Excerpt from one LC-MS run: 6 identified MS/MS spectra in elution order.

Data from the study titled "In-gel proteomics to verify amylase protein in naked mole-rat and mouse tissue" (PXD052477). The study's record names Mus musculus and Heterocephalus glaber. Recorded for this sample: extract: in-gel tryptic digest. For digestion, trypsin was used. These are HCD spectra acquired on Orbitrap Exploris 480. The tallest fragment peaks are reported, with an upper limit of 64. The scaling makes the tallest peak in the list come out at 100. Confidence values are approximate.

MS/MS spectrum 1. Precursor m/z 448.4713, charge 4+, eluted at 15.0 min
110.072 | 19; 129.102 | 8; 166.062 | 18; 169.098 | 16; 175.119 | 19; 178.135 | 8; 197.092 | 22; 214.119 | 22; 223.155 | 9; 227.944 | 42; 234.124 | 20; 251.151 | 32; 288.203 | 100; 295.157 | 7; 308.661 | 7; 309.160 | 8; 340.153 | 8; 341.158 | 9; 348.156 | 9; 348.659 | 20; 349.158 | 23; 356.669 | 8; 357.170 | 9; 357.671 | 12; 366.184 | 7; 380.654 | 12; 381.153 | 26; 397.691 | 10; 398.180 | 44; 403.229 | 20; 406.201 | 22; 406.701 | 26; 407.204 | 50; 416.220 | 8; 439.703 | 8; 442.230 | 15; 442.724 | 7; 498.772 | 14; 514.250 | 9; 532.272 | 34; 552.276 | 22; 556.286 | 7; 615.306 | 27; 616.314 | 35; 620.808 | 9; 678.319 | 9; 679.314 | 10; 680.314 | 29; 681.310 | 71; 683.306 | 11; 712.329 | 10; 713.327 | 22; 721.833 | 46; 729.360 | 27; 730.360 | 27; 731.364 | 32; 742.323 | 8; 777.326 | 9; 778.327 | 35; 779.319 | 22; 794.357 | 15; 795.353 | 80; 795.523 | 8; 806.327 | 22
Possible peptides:
1. LHPSDEDIHTANERR with an M+1 precursor (very high)
Matched intensity: 23%; Precursor neutral mass: 1789.856 Da (M+1 peak); Order not fixed by the main ion series: L1-H2, H9-R14
Annotated peaks: 721.833 y12(2+), 251.151 b2, 680.314 b6 13C, 730.360 y6-NH3 13C, 729.360 y6-NH3, 713.327 y12-NH3(2+), 110.072 imm H, 175.119 y1, 442.230 y7(2+), 498.772 y8(2+), 679.314 b6, 678.319 y11(2+), 620.808 y10(2+), 223.155 a2, 340.153 b6(2+), 295.157 y7(3+), 556.286 y9(2+)

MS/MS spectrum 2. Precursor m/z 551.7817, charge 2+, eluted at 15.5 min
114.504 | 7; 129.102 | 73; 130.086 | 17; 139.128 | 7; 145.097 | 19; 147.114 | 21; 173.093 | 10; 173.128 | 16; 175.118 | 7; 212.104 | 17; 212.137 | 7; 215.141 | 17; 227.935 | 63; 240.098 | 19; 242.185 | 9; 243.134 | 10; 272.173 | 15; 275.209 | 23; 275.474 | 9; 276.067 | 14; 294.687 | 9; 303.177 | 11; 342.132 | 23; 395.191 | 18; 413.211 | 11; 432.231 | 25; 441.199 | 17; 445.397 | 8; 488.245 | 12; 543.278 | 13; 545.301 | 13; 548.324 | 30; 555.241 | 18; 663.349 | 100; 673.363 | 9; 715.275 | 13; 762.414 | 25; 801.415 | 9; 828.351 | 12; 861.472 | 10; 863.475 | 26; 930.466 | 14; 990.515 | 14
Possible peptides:
1. QE(-18.01)TVDC(+57.02)LKK (high)
Matched intensity: 55%; Precursor neutral mass: 1101.549 Da; Order not fixed by the main ion series: Q1-E2
Annotated peaks: 663.349 y5, 129.102 y1-H2O, 548.324 y4, 863.475 y7, 432.231 y7(2+), 762.414 y6, 275.209 y2, 147.114 y1, 240.098 b2, 555.241 b5, 130.086 y1-NH3, 212.104 a2, 276.067 internal DC(+57.02), 715.275 b6, 543.278 parent-NH3(2+), 828.351 b7, 242.185 internal LK

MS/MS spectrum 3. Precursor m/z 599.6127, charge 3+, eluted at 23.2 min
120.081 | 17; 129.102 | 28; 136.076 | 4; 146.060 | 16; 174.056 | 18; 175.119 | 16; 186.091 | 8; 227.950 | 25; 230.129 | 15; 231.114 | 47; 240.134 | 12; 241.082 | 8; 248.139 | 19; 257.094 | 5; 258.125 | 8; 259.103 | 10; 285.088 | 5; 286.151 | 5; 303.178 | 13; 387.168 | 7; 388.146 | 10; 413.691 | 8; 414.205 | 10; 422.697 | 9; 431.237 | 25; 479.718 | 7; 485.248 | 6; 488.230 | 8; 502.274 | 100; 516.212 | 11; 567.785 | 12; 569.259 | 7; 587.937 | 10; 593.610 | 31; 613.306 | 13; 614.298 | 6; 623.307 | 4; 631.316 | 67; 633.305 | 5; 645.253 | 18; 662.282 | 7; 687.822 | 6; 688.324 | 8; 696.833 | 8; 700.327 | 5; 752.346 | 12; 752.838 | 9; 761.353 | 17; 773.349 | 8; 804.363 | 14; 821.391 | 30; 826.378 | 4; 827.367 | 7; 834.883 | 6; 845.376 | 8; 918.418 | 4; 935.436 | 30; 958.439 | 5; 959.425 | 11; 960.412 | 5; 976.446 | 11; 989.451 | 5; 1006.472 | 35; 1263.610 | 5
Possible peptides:
1. QFEEEKANW(+3.99)EAQQR (high)
Matched intensity: 66%; Precursor neutral mass: 1795.816 Da; Order not fixed by the main ion series: none
Annotated peaks: 502.274 y4, 631.316 y5, 1006.472 y8, 593.610 parent-H2O(3+), 935.436 y7, 821.391 y6, 431.237 y3, 248.139 a2, 645.253 b5-H2O, 120.081 imm F, 761.353 y12(2+), 175.119 y1, 804.363 y6-NH3, 303.178 y2, 613.306 y5-H2O, 752.346 y12-H2O(2+), 567.785 y9(2+), 516.212 b4-H2O, 976.446 b8, 752.838 y12-NH3(2+), 422.697 b7-H2O(2+), 845.376 b7-NH3, 773.349 b6-H2O, 258.125 b2-H2O, 688.324 y11-H2O(2+) 13C, 696.833 y11(2+), 479.718 b8-H2O(2+), 387.168 b3-H2O, 834.883 y13(2+), 485.248 y4-NH3, 687.822 y11-H2O(2+), 286.151 y2-NH3, 989.451 y8-NH3, 1263.610 y10, 623.307 y10-H2O(2+), 826.378 y13-NH3(2+)

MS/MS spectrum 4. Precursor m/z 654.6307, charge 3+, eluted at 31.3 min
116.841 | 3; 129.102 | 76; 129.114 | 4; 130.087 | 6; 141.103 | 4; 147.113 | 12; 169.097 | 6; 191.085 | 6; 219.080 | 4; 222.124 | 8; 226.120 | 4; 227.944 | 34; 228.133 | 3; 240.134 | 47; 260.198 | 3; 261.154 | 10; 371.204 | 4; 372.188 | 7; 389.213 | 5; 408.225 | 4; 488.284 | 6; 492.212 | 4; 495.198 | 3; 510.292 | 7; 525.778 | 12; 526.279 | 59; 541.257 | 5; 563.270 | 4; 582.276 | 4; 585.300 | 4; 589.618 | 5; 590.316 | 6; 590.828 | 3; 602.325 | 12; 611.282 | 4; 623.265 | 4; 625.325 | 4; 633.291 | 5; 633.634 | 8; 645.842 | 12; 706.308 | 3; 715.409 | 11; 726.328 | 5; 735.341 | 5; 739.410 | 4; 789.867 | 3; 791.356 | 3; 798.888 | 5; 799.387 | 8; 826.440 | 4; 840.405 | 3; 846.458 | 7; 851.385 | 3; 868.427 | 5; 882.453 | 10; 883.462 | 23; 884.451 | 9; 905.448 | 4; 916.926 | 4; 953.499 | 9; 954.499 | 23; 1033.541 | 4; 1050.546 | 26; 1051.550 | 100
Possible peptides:
1. MSM(+15.99)KEVDEQMLNVQNK with a sodium ion in place of a proton (+21.982 Da); the site is not settled (high)
Precursor neutral mass: 1960.870 Da
Annotated peaks: 129.102 y1-H2O, 147.113 y1, 602.325 y5, 715.409 y6, 261.154 y2, 799.387 y13(2+) 13C, 372.188 y3-NH3, 846.458 y7, 191.085 a2, 130.087 y1-NH3, 488.284 y4, 798.888 y13(2+), 389.213 y3, 726.328 y12-NH3(2+), 585.300 y5-NH3, 563.270 y9(2+), 219.080 b2, 371.204 y3-H2O

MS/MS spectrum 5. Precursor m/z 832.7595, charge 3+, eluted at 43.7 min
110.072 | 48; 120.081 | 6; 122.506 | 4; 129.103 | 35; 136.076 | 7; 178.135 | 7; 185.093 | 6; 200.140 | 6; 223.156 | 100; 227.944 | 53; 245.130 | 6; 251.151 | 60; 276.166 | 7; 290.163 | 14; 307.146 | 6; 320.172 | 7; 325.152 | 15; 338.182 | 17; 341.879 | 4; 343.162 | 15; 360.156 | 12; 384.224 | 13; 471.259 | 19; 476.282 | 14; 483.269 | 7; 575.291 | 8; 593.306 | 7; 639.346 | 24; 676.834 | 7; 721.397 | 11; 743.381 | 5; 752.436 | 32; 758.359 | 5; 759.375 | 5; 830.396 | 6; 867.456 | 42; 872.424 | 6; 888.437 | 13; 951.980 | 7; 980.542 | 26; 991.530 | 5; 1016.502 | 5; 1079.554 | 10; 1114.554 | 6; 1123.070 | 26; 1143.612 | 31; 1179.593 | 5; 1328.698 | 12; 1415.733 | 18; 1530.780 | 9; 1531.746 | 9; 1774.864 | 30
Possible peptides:
1. HISPSAKPFDSGQYLDIYSITR with an M+1 precursor (very high)
Matched intensity: 76%; Precursor neutral mass: 2495.257 Da (M+1 peak); Order not fixed by the main ion series: P4-A6, P8-F9, G12-Q13, S19-I20, T21-R22
Annotated peaks: 223.156 a2, 251.151 b2, 110.072 imm H, 867.456 y7, 752.436 y6, 1143.612 y9, 1774.864 y15, 1123.070 y20(2+), 980.542 y8, 639.346 y5, 1415.733 y12, 338.182 b3, 343.162 internal SPSA, 476.282 y4, 384.224 internal PSAK, 360.156 internal PFD, 1328.698 y11, 721.397 b7, 1079.554 y19(2+), 575.291 b6-H2O, 136.076 imm Y, 320.172 y5(2+), 593.306 b6, 676.834 b13(2+), 276.166 y2, 951.980 y16(2+), 483.269 b9(2+), 872.424 b16(2+), 245.130 internal PF, 1114.554 y20-NH3(2+), 830.396 y14-H2O(2+), 120.081 imm F, 200.140 internal AK, 185.093 internal SP, 758.359 b14(2+), 1179.593 y21(2+)

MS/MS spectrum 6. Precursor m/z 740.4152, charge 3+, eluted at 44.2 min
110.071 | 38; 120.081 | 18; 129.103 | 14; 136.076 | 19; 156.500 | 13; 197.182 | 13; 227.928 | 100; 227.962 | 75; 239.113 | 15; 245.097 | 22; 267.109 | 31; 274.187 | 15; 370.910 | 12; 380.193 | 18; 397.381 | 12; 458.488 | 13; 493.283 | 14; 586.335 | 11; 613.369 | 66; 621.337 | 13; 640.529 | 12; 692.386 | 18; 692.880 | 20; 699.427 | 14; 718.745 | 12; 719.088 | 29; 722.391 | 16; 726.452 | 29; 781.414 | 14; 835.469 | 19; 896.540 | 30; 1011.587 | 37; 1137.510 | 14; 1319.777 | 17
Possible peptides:
1. HELIQTLPM(+15.99)KDGLIPLEVR with an M+1 precursor (very high)
Matched intensity: 47%; Precursor neutral mass: 2218.224 Da (M+1 peak); Order not fixed by the main ion series: H1-E2, P8-K10, D11-L13, P15-E17, V18-R19
Annotated peaks: 613.369 y5, 110.071 imm H, 1011.587 y9, 267.109 b2, 726.452 y6, 245.097 internal PM(+15.99), 835.469 b7, 692.386 y12(2+), 380.193 b3, 1319.777 y12-CH4SO, 722.391 b6, 274.187 y2, 239.113 a2, 493.283 b4, 621.337 b5, 718.745 parent-CH4SO(3+)